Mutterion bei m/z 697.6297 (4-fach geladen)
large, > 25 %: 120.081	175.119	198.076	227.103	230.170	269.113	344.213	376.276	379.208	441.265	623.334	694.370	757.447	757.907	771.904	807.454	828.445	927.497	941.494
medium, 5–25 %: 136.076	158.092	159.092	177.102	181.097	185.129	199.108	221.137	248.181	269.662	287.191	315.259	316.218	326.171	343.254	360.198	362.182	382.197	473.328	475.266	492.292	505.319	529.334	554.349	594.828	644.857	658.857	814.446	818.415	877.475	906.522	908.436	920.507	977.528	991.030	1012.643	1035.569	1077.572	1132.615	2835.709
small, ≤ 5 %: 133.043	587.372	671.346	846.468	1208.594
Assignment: (+229.16)-GGPPPPNWRQPELPEVIAMLGFR [0.99]
Mods: a TMT 6/10/11-plex tag on the N-terminus | Formula: C126[13C]4H200N33[15N]O32S | Calculated mass: 2786.4893 Da | Intensity explained: 64% | Bonds covered: 16 of 22 | From protein: Catenin delta-1 (CTNND1, O60716) | Protein's organism: Homo sapiens | Precursor neutral mass: 2786.490 Da | Order not fixed by the main ion series: P4-N7, W8-R9, P11-E12, G21-F22
Labelled peaks:
y1 +R 175.12
y3 +GF 379.21
y4 +L 492.29
y5 +M 623.33
y6 +A 694.37
y7 +I 807.45
y8 +V 906.52
y9 +E 1035.57
y10 +P 1132.62
b1 +(+229.16)-G 287.19
b2 +G 344.21
b3 +P 441.27
b7 846.47
b9++ +WR 594.83
b10++ +Q 658.86
b12++ +PE 771.90
b13++ +L 828.45
b15++ +PE 941.49
b16++ +V 991.03
y1-NH3 158.09
y3-NH3 362.18
y4-NH3 475.27
a2 316.22
internal IA 185.13
internal PE-CO 199.11
internal PE 227.10
internal PEV 326.17
imm(F) 120.08
imm(W) 159.09
cleaved tag 230.17

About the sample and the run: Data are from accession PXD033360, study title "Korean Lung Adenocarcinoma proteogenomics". Sample organism: Homo sapiens. The sample: material: lung tissue; clinical group: never-smoker lung adenocarcinoma without EGFR or ALK alteration; extract: tryptic peptides, high-pH reversed-phase fraction, global proteome; fraction: 20. The protease here was trypsin. Acquisition: HCD on Q Exactive.